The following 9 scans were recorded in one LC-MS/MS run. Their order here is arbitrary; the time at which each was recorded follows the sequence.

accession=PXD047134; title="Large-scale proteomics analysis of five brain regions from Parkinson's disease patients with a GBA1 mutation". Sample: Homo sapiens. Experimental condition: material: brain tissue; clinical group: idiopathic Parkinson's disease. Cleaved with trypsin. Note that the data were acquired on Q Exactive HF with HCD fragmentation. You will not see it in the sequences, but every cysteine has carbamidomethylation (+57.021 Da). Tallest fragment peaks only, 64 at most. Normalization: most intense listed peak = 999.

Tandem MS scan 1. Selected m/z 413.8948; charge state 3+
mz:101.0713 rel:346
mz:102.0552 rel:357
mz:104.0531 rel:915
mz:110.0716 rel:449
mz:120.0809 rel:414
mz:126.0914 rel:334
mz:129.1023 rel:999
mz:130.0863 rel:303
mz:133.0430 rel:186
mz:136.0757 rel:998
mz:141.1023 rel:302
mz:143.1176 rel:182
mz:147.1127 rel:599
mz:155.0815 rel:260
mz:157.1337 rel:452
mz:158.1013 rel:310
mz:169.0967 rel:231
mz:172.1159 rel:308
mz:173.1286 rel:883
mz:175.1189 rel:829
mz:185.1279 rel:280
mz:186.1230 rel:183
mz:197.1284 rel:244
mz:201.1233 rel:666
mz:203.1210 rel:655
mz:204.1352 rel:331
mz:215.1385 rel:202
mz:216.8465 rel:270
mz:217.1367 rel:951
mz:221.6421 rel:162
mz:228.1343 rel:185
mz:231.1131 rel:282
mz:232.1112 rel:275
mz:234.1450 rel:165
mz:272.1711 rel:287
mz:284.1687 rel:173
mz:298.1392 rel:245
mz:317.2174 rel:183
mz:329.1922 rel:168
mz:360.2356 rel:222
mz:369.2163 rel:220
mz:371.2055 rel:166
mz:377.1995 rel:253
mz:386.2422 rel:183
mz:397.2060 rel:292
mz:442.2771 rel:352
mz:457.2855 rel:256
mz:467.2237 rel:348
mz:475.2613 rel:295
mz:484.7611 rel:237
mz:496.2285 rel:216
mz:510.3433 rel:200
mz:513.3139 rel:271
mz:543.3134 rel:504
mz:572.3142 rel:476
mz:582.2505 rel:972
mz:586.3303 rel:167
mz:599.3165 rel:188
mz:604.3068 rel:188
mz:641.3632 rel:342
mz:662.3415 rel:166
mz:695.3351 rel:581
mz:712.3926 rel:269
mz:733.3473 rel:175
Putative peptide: SLAPAEVPKGDR
Confidence in the match: 99%
Not ruled out: none in contention
Peak annotations: 102.0552 [immonium E] | 173.1286 [a2] | 175.1189 [y1] | 201.1233 [b2] | 369.2163 [b4] | 475.2613 [y4] | 484.7611 [y9++] | 572.3142 [y5]
Elution time: 48.9 minutes

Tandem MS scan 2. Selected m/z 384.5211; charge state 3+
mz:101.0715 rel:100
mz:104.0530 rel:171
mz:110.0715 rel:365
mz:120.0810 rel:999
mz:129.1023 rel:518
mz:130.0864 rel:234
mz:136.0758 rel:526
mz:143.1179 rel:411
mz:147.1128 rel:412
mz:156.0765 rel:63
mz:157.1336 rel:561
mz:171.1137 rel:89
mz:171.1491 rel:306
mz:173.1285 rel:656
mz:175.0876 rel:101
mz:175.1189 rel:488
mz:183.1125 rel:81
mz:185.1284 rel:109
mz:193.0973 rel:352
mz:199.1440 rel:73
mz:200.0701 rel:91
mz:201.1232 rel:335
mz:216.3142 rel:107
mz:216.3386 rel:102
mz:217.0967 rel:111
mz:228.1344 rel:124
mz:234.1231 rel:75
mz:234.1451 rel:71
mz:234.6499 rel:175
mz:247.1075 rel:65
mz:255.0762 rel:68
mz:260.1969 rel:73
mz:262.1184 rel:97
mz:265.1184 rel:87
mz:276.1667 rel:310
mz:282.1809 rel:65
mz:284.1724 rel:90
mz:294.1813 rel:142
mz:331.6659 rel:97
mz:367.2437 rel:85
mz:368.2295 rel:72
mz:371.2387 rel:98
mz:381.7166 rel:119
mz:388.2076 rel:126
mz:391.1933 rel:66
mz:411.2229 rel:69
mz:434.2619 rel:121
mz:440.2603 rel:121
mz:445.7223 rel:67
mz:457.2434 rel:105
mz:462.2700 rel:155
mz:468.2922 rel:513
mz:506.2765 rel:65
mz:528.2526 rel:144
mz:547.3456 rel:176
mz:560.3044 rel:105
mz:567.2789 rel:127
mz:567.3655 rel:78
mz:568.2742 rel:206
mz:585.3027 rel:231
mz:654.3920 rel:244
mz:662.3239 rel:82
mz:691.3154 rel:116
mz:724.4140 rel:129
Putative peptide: NFDINHYTK
Confidence in the match: 99%
Not ruled out: none in contention
Peak annotations: 110.0715 [immonium H] | 120.0810 [immonium F] | 129.1023 [y1-H2O] | 130.0864 [y1-NH3] | 136.0758 [immonium Y] | 147.1128 [y1] | 234.1231 [a2] | 262.1184 [b2] | 331.6659 [y5++] | 388.2076 [y6++] | 411.2229 [y3] | 445.7223 [y7++] | 528.2526 [int(INHY)] | 662.3239 [y5]
Elution time: 69.3 minutes

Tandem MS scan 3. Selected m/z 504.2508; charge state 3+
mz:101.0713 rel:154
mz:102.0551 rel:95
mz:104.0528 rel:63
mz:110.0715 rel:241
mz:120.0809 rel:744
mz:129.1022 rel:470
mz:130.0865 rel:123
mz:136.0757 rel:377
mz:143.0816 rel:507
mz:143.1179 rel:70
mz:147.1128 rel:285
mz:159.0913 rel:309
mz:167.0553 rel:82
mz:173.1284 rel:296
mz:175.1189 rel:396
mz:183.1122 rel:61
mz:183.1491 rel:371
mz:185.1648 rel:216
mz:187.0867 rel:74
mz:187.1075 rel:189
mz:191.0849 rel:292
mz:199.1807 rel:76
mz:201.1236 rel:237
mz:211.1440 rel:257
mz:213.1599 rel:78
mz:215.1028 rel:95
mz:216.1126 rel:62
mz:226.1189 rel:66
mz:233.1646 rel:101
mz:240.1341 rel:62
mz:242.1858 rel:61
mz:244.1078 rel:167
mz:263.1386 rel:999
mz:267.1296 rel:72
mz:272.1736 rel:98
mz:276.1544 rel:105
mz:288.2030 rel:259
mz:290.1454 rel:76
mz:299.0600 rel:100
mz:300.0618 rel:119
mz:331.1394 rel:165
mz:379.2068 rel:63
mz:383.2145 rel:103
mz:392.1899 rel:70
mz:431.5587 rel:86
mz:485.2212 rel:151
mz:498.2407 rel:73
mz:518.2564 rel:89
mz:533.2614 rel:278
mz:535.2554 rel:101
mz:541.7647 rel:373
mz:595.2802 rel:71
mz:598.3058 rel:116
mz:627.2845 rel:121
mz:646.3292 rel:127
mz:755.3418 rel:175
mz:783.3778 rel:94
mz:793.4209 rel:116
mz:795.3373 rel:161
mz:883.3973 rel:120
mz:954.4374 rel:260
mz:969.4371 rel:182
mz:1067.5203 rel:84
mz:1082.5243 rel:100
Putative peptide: LSGWLAQQEDAHR
Confidence in the match: 99%
Not ruled out: none in contention
Peak annotations: 101.0713 [immonium Q] | 102.0551 [immonium E] | 110.0715 [immonium H] | 159.0913 [immonium W] | 173.1284 [a2] | 175.1189 [y1] | 183.1122 [b2-H2O] | 201.1236 [b2] | 240.1341 [b3-H2O] | 331.1394 [int(SGW)] | 383.2145 [y3] | 498.2407 [y4] | 627.2845 [y5] | 755.3418 [y6] | 883.3973 [y7] | 954.4374 [y8] | 1067.5203 [y9]
Elution time: 81.4 minutes

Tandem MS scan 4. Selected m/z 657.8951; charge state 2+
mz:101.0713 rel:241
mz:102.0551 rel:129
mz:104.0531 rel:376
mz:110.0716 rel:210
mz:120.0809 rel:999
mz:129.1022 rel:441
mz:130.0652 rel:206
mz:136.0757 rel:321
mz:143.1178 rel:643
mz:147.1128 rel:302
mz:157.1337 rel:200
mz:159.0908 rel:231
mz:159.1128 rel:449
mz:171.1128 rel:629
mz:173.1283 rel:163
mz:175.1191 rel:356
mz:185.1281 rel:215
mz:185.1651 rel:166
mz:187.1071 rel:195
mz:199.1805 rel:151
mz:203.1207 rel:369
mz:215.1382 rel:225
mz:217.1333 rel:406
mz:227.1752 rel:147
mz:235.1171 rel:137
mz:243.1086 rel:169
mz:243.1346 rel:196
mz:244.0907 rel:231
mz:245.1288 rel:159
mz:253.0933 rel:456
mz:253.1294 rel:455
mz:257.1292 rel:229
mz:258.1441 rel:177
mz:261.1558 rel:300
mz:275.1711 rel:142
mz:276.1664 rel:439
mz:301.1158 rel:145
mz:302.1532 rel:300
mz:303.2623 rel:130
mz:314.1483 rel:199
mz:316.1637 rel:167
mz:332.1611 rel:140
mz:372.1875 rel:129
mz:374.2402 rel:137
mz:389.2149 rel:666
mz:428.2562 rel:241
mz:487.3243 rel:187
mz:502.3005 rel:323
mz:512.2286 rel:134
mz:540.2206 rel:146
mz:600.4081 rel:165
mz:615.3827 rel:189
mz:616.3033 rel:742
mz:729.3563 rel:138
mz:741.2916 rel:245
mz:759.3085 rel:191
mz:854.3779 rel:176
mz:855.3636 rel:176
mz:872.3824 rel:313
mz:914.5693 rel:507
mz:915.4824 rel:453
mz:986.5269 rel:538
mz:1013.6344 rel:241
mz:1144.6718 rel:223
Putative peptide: AVMVSNILLINK
Confidence in the match: 99%
Not ruled out: none in contention
Peak annotations: 104.0531 [immonium M] | 129.1022 [y1-H2O] | 143.1178 [a2] | 147.1128 [y1] | 171.1128 [b2] | 261.1558 [y2] | 302.1532 [b3] | 374.2402 [y3] | 487.3243 [y4] | 600.4081 [y5] | 914.5693 [y8] | 1013.6344 [y9] | 1144.6718 [y10]
Elution time: 145.6 minutes

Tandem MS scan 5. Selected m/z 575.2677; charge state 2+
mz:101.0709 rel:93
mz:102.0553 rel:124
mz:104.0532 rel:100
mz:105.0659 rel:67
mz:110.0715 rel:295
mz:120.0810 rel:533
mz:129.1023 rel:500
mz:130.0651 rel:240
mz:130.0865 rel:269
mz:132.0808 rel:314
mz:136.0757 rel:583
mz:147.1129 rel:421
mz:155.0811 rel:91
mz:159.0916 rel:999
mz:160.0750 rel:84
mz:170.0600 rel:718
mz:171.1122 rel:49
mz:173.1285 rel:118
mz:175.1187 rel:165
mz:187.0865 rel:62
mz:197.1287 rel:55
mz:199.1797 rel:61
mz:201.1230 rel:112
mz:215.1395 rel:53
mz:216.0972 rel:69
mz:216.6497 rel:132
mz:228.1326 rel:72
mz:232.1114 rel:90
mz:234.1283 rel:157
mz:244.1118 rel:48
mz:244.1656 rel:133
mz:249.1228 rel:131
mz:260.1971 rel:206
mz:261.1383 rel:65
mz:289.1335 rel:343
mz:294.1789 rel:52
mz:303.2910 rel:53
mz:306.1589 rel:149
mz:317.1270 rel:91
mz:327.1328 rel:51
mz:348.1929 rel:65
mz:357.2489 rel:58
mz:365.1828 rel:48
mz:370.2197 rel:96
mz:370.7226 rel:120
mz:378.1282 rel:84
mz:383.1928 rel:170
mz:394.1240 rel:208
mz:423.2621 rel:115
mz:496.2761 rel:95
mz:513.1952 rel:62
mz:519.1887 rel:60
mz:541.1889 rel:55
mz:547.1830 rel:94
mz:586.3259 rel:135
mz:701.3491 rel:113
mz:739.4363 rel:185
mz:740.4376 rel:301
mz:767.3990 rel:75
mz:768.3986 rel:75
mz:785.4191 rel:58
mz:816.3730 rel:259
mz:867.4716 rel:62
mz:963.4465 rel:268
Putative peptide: WFDDYYLK
Confidence in the match: 99%
Not ruled out: none in contention
Peak annotations: 120.0810 [immonium F] | 129.1023 [y1-H2O] | 130.0865 [y1-NH3] | 136.0757 [immonium Y] | 147.1129 [y1] | 159.0916 [immonium W] | 260.1971 [y2] | 306.1589 [a2] | 378.1282 [int(FDD)] | 394.1240 [int(DDY)] | 423.2621 [y3] | 586.3259 [y4] | 701.3491 [y5] | 816.3730 [y6] | 963.4465 [y7]
Elution time: 133.5 minutes

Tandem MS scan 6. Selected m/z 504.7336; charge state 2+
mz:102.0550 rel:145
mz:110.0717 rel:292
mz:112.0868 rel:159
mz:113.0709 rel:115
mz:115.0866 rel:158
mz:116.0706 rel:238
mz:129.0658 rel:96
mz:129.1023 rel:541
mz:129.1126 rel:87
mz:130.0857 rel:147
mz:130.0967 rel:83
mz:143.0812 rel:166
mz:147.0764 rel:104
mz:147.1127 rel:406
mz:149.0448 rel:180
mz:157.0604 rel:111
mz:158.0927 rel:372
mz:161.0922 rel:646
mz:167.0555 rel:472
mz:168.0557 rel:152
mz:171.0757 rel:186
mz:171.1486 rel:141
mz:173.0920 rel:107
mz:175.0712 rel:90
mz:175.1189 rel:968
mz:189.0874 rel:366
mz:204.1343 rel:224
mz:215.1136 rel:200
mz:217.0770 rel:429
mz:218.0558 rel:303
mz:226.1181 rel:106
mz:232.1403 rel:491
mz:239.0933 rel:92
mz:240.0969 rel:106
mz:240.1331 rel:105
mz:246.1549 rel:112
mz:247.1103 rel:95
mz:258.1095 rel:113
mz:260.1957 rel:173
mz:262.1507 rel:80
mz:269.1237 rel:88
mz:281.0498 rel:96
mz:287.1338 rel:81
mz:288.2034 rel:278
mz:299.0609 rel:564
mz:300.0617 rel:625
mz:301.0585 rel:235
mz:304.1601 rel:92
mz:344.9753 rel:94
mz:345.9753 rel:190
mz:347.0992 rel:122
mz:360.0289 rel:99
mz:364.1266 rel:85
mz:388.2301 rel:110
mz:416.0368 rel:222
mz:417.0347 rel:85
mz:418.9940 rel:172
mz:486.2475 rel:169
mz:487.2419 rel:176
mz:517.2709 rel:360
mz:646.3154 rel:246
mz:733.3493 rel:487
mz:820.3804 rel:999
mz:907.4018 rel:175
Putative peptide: TSSSEENVR
Confidence in the match: 99%
Not ruled out: none in contention
Peak annotations: 102.0550 [immonium E] | 112.0868 [immonium R-NH3] | 129.1126 [immonium R] | 158.0927 [y1-NH3] | 161.0922 [a2] | 171.0757 [b2-H2O] | 175.1189 [y1] | 189.0874 [b2] | 258.1095 [b3-H2O] | 388.2301 [y3] | 517.2709 [y4] | 646.3154 [y5] | 733.3493 [y6] | 820.3804 [y7] | 907.4018 [y8]
Elution time: 16.1 minutes

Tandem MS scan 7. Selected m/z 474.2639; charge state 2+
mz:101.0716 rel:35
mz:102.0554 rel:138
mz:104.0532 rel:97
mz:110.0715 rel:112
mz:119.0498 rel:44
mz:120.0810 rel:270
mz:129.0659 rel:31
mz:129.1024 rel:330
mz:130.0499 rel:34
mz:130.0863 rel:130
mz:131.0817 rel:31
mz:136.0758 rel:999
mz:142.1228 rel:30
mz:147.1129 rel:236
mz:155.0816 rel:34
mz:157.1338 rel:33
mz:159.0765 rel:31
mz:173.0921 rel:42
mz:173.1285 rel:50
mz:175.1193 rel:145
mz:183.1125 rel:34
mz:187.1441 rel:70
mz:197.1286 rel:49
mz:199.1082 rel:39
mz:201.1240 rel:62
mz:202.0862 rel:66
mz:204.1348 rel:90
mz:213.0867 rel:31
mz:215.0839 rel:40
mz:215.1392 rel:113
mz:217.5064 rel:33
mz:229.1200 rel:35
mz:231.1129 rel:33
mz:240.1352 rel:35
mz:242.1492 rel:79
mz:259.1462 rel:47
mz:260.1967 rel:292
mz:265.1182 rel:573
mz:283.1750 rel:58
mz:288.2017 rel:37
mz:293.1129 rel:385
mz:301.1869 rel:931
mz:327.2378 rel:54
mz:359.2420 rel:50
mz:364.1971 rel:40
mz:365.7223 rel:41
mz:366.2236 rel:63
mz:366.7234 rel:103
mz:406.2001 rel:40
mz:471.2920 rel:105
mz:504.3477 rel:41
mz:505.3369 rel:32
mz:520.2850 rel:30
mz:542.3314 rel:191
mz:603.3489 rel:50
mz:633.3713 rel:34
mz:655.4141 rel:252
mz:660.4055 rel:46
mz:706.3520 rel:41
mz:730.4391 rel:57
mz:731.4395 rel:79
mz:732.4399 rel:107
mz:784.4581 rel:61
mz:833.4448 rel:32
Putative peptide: YELAGLPGK
Confidence in the match: 99%
Not ruled out: none in contention
Peak annotations: 101.0716 [int(AG-CO)] | 102.0554 [immonium E] | 129.0659 [int(AG)] | 129.1024 [y1-H2O] | 130.0863 [y1-NH3] | 136.0758 [immonium Y] | 147.1129 [y1] | 155.0816 [int(PG)] | 204.1348 [y2] | 242.1492 [int(LAG)] | 265.1182 [a2] | 283.1750 [y3-H2O] | 293.1129 [b2] | 301.1869 [y3] | 406.2001 [b3] | 471.2920 [y5] | 542.3314 [y6] | 655.4141 [y7] | 784.4581 [y8]
Elution time: 87.8 minutes

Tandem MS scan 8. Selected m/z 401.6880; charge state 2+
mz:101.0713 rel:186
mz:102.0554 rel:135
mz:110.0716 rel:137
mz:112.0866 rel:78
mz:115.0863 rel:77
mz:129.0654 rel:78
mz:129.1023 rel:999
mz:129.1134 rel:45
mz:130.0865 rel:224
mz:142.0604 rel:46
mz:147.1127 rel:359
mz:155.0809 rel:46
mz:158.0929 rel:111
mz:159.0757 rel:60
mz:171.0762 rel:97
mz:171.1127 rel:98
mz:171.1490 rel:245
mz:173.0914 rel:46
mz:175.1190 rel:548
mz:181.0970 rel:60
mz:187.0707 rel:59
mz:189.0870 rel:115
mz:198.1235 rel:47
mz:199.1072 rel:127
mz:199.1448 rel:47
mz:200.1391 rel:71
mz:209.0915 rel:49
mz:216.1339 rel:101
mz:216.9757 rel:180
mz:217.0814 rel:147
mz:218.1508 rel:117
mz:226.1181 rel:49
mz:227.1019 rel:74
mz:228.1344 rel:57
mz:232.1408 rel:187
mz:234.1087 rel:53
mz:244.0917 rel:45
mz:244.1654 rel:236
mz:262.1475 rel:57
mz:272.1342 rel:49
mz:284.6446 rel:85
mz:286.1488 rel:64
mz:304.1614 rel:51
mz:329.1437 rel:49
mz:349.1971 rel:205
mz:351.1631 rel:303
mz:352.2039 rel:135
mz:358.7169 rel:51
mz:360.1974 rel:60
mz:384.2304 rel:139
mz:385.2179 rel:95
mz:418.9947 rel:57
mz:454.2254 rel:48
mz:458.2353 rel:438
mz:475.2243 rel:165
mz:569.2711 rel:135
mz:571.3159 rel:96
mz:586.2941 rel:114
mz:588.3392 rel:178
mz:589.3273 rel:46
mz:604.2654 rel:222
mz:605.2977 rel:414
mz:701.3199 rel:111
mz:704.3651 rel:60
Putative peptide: TDQPEGR
Confidence in the match: 90%
Not ruled out: none in contention
Peak annotations: 101.0713 [immonium Q] | 102.0554 [immonium E] | 112.0866 [immonium R-NH3] | 129.1134 [immonium R] | 158.0929 [y1-NH3] | 175.1190 [y1] | 189.0870 [a2] | 217.0814 [b2] | 232.1408 [y2] | 284.6446 [y5-H2O++] | 351.1631 [y6++] | 458.2353 [y4] | 569.2711 [y5-NH3] | 586.2941 [y5] | 701.3199 [y6]
Elution time: 14.1 minutes

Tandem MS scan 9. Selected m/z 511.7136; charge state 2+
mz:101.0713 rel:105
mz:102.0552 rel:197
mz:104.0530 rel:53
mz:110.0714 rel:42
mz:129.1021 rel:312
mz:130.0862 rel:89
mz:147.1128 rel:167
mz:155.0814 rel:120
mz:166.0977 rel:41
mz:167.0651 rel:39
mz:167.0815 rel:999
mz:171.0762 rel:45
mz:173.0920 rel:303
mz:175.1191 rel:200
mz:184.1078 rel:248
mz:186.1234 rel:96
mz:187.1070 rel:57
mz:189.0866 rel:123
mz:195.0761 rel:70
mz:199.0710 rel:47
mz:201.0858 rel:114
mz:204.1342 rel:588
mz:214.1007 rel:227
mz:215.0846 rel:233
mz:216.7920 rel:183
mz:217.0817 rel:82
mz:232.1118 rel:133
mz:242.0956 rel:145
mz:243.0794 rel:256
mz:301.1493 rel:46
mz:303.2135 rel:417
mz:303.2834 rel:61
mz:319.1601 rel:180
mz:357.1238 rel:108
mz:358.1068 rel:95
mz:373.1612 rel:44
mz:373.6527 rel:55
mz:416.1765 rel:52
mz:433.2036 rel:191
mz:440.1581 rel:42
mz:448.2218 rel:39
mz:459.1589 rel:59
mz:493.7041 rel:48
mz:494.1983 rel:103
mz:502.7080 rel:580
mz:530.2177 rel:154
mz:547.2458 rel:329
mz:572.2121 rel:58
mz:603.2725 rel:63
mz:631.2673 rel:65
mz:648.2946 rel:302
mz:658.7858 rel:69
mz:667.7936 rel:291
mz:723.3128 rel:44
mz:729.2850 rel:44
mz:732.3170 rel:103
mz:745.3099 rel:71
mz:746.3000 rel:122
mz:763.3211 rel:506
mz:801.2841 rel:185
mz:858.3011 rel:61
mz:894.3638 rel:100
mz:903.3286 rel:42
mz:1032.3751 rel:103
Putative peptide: QMDTNNDGK
Confidence in the match: 99%
Not ruled out: none in contention
Peak annotations: 101.0713 [a1] | 104.0530 [immonium M] | 129.1021 [y1-H2O] | 130.0862 [y1-NH3] | 147.1128 [y1] | 186.1234 [y2-H2O] | 187.1070 [y2-NH3] | 189.0866 [int(DT-CO)] | 199.0710 [int(DT-H2O)] | 204.1342 [y2] | 217.0817 [int(DT)] | 232.1118 [a2] | 242.0956 [b2-H2O] | 243.0794 [b2-NH3] | 301.1493 [y3-H2O] | 319.1601 [y3] | 357.1238 [b3-H2O] | 358.1068 [b3-NH3] | 373.1612 [y7-H2O++] | 373.6527 [y7-NH3++] | 416.1765 [y4-NH3] | 433.2036 [y4] | 459.1589 [b4-NH3] | 502.7080 [prec-H2O++] | 530.2177 [y5-NH3] | 547.2458 [y5] | 572.2121 [b5-H2O] | 631.2673 [y6-NH3] | 648.2946 [y6] | 745.3099 [y7-H2O] | 746.3000 [y7-NH3] | 763.3211 [y7] | 801.2841 [b7-H2O] | 858.3011 [b8-H2O] | 894.3638 [y8]
Elution time: 14.2 minutes